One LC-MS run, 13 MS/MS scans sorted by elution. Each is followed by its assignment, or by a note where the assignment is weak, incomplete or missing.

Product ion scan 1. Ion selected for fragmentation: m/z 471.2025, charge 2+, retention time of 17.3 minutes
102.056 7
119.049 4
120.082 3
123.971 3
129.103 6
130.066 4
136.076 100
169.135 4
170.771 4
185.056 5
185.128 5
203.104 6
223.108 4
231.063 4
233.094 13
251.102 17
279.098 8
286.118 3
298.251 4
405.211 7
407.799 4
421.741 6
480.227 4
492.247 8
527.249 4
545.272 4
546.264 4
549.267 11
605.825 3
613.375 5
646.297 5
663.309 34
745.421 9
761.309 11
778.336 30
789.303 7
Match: YDNGSGYR[Label:13C(6)15N(4)]
Reliability: 99%
Modifications: a heavy SILAC label on R8
Formula: C33[13C]6H54N8[15N]4O15
Share of listed intensity explained: 64%
Precursor neutral mass: 940.390 Da
Interpreted peaks:
y1	185.128
y3	405.211
y4	492.247
y5	549.267
y6	663.309
y7	778.336
b2	279.098
y7-NH3	761.309
a2	251.102
imm Y	136.076

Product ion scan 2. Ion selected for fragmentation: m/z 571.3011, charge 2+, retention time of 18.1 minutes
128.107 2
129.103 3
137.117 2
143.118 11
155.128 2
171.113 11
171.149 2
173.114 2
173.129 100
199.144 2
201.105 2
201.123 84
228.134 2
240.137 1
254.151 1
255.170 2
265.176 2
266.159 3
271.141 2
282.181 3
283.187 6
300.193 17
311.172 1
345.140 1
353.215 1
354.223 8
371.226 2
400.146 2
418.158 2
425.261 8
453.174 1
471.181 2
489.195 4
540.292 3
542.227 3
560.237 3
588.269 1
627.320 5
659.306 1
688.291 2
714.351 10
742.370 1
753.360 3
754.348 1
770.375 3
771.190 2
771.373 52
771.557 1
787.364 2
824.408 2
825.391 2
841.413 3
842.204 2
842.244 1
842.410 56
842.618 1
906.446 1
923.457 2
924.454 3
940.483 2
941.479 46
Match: TVVAGSSDAAQK[Label:13C(6)15N(2)]
Reliability: 99%
Modifications: a heavy SILAC label on K12
Formula: C40[13C]6H80N12[15N]2O19
Share of listed intensity explained: 90%
Precursor neutral mass: 1140.588 Da
Interpreted peaks:
y1	155.128
y2	283.187
y3	354.223
y4	425.261
y5	540.292
y6	627.320
y7	714.351
y8	771.373
y9	842.410
y10	941.479
b2	201.123
b3	300.193
b4	371.226
y1-H2O	137.117
y2-H2O	265.176
y2-NH3	266.159
y8-H2O	753.360
y8-NH3	754.348
y9-H2O	824.408
y9-NH3	825.391
y10-NH3	924.454
b3-H2O	282.181
b4-H2O	353.215
b9-H2O	770.375
b10-H2O	841.413
a2	173.129
int. VA-CO	143.118
int. VA	171.113
int. VV-CO	171.149
int. VV	199.144
int. VAG	228.134
int. AAQ	271.141
int. SDAA	345.140

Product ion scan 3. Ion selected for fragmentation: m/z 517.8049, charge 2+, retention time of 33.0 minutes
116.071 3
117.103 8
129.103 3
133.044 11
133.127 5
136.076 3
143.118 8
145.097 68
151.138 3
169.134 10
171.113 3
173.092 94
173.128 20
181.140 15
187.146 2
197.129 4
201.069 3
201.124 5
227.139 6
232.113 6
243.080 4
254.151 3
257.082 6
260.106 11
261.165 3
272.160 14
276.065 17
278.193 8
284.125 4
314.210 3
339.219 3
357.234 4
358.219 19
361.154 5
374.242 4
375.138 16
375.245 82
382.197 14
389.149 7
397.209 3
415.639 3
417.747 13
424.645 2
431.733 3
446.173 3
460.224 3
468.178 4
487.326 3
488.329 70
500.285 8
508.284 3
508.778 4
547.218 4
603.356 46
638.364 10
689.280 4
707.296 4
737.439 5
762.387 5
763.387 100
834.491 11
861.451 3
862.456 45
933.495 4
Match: TVPVEAVTSK[Label:2H(4)]
Reliability: 55%
Could also be: other (confidence 45%)
Precursor neutral mass: 1033.595 Da
Interpreted peaks:
y1	151.138
y3	339.219
y6	638.364
y7	737.439
y8	834.491
y8++	417.747
b2	201.124
y1-H2O	133.127
b5-H2O	508.284
a2	173.128

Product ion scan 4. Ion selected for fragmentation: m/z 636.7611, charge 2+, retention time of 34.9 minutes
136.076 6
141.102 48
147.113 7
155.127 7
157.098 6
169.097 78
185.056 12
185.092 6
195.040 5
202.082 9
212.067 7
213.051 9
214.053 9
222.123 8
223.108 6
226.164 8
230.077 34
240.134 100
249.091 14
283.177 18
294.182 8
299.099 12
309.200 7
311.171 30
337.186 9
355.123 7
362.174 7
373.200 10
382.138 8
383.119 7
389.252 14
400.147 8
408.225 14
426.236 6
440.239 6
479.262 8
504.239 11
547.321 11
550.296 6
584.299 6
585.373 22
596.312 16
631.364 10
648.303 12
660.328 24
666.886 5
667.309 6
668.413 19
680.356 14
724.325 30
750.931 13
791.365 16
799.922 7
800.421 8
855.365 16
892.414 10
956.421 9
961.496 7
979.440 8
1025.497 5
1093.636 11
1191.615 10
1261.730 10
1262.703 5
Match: DNSTMGYMM[Oxidation]AK[Label:13C(6)15N(2)]
Reliability: 95%
Modifications: oxidation on M9 and a heavy SILAC label on K11
Formula: C44[13C]6H81N11[15N]2O19S3
Share of listed intensity explained: 28%
Precursor neutral mass: 1271.508 Da
Interpreted peaks:
y1	155.127
y2	226.164
y3	373.200
y4	504.239
y5	667.309
y6	724.325
y7	855.365
y8	956.421
b2	230.077
y3-CH4SO	309.200
y4-CH4SO	440.239
y6-CH4SO	660.328
y7-CH4SO	791.365
y8-CH4SO	892.414
y9-CH4SO	979.440
b2-H2O	212.067
b2-NH3	213.051
b3-H2O	299.099
b4-H2O	400.147
a2	202.082
imm Y	136.076

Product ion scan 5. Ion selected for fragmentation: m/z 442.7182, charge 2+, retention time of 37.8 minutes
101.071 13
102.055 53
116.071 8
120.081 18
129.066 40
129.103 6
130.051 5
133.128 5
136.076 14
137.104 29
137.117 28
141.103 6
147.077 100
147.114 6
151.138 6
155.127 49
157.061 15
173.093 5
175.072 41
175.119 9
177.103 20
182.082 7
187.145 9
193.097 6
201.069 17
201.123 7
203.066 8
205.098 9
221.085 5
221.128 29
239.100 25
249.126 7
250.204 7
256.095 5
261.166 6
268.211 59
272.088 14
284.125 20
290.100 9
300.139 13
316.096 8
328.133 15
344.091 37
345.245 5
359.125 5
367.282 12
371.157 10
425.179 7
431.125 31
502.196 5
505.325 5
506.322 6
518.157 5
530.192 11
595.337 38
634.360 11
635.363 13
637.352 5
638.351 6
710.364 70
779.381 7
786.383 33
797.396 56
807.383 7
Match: SSDC[+125.0477]VIK[+8.0142]
Reliability: 90%
Precursor neutral mass: 883.422 Da
Interpreted peaks:
y1	155.127
y2	268.211
y3	367.282
y4	595.337
y5	710.364
y6	797.396
b2	175.072
b3	290.100
b4	518.157
y1-H2O	137.117
y6-H2O	779.381
b2-H2O	157.061
b3-H2O	272.088
a2	147.077
int. SD	203.066
int. C[+125.0477]V-CO	300.139
int. DC[+125.0477]-CO	316.096
int. C[+125.0477]V	328.133
int. DC[+125.0477]	344.091
int. SDC[+125.0477]	431.125
int. SDC[+125.0477]V	530.192

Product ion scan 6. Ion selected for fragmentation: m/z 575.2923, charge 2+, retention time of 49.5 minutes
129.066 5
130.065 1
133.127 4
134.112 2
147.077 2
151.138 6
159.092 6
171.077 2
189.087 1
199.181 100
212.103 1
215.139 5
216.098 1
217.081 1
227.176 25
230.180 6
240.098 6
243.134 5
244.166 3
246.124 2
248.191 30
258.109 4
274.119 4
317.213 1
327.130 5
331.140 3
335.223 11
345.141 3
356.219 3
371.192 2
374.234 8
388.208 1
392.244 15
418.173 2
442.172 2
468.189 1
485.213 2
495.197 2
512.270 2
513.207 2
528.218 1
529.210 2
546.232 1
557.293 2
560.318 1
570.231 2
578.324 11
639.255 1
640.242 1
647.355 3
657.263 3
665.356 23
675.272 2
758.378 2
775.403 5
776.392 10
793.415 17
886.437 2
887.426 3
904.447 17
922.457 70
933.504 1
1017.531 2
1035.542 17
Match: unknown
Precursor neutral mass: 1148.570 Da

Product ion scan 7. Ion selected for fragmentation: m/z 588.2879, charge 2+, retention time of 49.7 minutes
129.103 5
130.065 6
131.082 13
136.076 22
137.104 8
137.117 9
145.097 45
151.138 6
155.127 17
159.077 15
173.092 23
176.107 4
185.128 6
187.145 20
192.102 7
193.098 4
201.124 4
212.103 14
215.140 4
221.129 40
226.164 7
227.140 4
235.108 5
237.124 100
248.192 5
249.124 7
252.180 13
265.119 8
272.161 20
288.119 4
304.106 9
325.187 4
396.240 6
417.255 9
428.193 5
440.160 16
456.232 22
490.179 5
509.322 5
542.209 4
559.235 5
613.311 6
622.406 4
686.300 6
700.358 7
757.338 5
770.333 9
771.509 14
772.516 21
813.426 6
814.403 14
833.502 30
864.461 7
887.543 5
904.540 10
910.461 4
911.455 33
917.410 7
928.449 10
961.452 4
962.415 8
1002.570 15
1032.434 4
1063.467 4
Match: TYPNC[+125.0477]FVAK[+8.0142]
Reliability: 65%
Could also be: other (confidence 35%)
Precursor neutral mass: 1174.561 Da
Interpreted peaks:
y1	155.127
y2	226.164
y5	700.358
y6	814.403
y7	911.455
y7++	456.232
b2	265.119
y1-H2O	137.117
a2	237.124
int. PNC[+125.0477]	440.160
int. NC[+125.0477]F	490.179
int. PNC[+125.0477]FV	686.300
int. PNC[+125.0477]FVA	757.338
imm Y	136.076

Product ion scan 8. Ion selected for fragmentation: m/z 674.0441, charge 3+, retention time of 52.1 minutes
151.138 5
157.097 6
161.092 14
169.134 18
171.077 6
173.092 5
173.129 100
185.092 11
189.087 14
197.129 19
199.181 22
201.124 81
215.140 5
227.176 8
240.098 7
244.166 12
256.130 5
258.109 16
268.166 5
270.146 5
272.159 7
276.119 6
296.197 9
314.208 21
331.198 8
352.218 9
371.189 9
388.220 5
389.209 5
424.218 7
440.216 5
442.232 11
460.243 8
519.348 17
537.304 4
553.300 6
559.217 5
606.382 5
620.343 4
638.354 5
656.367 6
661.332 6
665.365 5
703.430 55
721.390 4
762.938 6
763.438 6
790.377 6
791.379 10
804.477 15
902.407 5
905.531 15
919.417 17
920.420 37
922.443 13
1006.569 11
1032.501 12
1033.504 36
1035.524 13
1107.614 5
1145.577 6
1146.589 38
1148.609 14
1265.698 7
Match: TSSLAPVVGTTTTTPSPSAIK[Label:2H(4)]
Reliability: 99%
Modifications: a SILAC label on K21
Formula: C87H146[2H]4N22O32
Share of listed intensity explained: 32%
Precursor neutral mass: 2019.110 Da
Interpreted peaks:
y1	151.138
y5	519.348
y6	606.382
y7	703.430
y7++	352.218
y8	804.477
y9	905.531
y10	1006.569
y11	1107.614
y13	1265.698
b2	189.087
b3	276.119
b4	389.209
b5	460.243
b7	656.367
b2-H2O	171.077
b3-H2O	258.109
b4-H2O	371.189
b5-H2O	442.232
b7-H2O	638.354
a2	161.092
int. PSA	256.130
int. APV	268.166
int. SLA	272.159
int. PVV	296.197
int. PSPSA	440.216
int. PSPSAI	553.300

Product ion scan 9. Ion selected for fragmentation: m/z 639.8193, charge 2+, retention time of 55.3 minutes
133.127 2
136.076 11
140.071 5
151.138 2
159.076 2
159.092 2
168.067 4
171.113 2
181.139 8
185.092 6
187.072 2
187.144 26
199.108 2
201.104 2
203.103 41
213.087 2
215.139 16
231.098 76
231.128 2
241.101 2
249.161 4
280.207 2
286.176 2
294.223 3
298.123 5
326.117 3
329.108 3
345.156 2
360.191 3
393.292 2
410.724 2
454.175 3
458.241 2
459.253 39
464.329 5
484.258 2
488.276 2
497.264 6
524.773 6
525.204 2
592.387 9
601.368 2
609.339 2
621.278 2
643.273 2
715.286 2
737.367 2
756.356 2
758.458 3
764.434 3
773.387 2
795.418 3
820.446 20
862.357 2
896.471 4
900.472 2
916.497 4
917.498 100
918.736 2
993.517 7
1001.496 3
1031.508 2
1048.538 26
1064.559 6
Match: TEMPC[+125.0477]QALVR[+6.0201]
Reliability: 90%
Precursor neutral mass: 1277.624 Da
Interpreted peaks:
y1	181.139
y2	280.207
y3	393.292
y4	464.329
y5	592.387
y6	820.446
y6++	410.724
y7	917.498
y7++	459.253
y8	1048.538
y8++	524.773
b2	231.098
y7-NH3	900.472
y8-NH3	1031.508
b2-H2O	213.087
a2	203.103
int. PC[+125.0477]-CO	298.123
int. PC[+125.0477]	326.117
int. PC[+125.0477]Q	454.175
int. PC[+125.0477]QALV	737.367

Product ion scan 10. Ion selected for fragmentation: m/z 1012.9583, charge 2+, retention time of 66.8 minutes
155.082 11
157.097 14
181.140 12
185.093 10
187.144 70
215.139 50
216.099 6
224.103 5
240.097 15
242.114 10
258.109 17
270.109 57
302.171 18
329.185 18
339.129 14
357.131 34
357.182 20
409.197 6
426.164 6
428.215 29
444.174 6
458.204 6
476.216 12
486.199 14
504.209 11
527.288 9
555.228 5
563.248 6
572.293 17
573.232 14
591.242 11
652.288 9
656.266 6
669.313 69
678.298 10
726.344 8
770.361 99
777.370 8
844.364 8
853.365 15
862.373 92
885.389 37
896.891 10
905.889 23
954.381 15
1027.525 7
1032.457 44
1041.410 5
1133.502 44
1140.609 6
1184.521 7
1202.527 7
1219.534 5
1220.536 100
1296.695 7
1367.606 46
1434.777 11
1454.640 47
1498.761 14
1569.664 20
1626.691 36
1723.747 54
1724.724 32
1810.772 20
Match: TLSPGDSFSTFDTPYC[+125.0477]R[+6.0201]
Reliability: 90%
Precursor neutral mass: 2023.902 Da
Interpreted peaks:
y1	181.140
y2	409.197
y4	669.313
y5	770.361
y6	885.389
y7	1032.457
y8	1133.502
y9	1220.536
y10	1367.606
y11	1454.640
y12	1569.664
y13	1626.691
y14	1723.747
y14++	862.373
y15	1810.772
y15++	905.889
b2	215.139
b3	302.171
y4-NH3	652.288
y9-H2O	1202.527
y14-H2O++	853.365
y15-H2O++	896.891
a2	187.144
int. PG	155.082
int. SP-CO	157.097
int. SP	185.093
int. SPG-H2O	224.103
int. SPG	242.114
int. PGD	270.109
int. PGDSF	504.209
int. PGDSFS	591.242

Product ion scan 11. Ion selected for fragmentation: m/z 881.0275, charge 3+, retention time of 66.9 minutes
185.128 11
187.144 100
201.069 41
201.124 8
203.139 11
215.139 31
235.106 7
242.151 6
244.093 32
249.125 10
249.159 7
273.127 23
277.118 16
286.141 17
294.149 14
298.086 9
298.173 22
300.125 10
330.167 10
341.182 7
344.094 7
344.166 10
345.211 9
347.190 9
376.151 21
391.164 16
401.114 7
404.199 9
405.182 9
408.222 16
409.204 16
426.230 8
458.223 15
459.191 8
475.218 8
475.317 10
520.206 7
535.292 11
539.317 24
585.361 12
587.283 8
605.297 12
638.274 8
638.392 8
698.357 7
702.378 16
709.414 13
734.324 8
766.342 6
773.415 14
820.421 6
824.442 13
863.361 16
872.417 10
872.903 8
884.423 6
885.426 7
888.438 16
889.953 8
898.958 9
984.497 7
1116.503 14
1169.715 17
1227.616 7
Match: TIDQFEYDGC[+125.0477]DNC[+125.0477]DAYLQM[+15.9949]K with an M+3 precursor
Reliability: 90%
Precursor neutral mass: 2640.061 Da (M+3 peak)
Interpreted peaks:
y2	294.149
y4	535.292
y5	698.357
y7	884.423
b2	215.139
b3	330.167
b4	458.223
b5	605.297
y2-NH3	277.118
y3-H2O	404.199
y3-NH3	405.182
y7-CH4SO	820.421
b5-H2O	587.283
a2	187.144
int. DQF	391.164
int. DGC[+125.0477]	401.114
int. DQFE	520.206
y7 M+1	885.426

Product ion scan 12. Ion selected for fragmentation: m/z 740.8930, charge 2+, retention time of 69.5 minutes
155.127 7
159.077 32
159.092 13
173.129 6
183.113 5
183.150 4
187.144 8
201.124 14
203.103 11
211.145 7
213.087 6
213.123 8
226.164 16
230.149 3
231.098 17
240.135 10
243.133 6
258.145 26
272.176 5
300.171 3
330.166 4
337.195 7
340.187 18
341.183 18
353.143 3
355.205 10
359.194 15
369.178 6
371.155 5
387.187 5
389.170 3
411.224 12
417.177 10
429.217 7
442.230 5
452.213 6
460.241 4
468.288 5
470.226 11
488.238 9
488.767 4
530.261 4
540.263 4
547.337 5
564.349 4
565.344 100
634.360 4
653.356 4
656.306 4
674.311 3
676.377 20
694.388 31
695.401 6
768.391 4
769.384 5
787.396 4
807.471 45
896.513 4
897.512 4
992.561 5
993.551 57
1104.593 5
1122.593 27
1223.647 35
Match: TGVTEWLEPLEAK[Label:13C(6)15N(2)]
Reliability: 99%
Modifications: a heavy SILAC label on K13
Formula: C61[13C]6H105N13[15N]2O22
Share of listed intensity explained: 89%
Precursor neutral mass: 1479.771 Da
Interpreted peaks:
y1	155.127
y2	226.164
y3	355.205
y4	468.288
y5	565.344
y6	694.388
y7	807.471
y8	993.551
y9	1122.593
y10	1223.647
b2	159.077
b3	258.145
b4	359.194
b5	488.238
b6	674.311
b7	787.396
y3-H2O	337.195
y5-H2O	547.337
y6-H2O	676.377
y8-NH3++	488.767
y9-H2O	1104.593
b3-H2O	240.135
b4-H2O	341.183
b5-H2O	470.226
b6-H2O	656.306
b7-H2O	769.384
a3	230.149
a5	460.241
int. VT-CO	173.129
int. VT-H2O	183.113
int. PL-CO	183.150
int. VT	201.124
int. TE-CO	203.103
int. PL	211.145
int. TE-H2O	213.087
int. TE	231.098
int. LE	243.133
int. WL-CO	272.176
int. WL	300.171
int. VTE	330.166
int. LEP	340.187
int. GVTE	387.187
int. PLEA	411.224
int. TEW	417.177
int. EWL	429.217
int. TEWL	530.261
imm W	159.092

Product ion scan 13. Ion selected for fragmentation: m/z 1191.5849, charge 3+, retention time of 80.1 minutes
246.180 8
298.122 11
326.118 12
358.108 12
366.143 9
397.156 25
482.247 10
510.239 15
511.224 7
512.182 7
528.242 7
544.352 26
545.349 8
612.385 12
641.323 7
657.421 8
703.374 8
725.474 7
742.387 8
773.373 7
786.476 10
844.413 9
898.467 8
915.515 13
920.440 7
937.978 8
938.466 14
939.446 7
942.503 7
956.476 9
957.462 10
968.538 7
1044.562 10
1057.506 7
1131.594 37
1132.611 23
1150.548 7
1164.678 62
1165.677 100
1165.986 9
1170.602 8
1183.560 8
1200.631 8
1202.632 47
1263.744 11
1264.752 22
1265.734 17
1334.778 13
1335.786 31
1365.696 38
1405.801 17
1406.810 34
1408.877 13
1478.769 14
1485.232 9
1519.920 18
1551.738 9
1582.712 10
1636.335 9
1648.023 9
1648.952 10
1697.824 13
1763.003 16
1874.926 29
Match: EC[+125.0477]VGK[+114.0429]TVTLQGNLDPC[+125.0477]ALYASEEEIGQLVK with an M+1 precursor
Reliability: 90%
Precursor neutral mass: 3571.733 Da (M+1 peak)
Interpreted peaks:
y2	246.180
y5	544.352
y7	786.476
y8	915.515
y9	1044.562
y10	1131.594
y11	1202.632
y12	1365.696
y13	1478.769
y16	1874.926
y16++	937.978
b2	358.108
b8	1057.506
b9	1170.602
b14	1697.824
int. PC[+125.0477]A	397.156
int. PC[+125.0477]AL	510.239
int. DPC[+125.0477]A	512.182

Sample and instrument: Taxonomy: Homo sapiens. Experimental condition: strain: HAP1; material: cells; dose: 5 µM; time: 4 hours; extract: diGly (ubiquitin remnant) peptide enrichment. Protein digestion was performed with trypsin. MS2 spectra: HCD, acquired on Q Exactive Plus.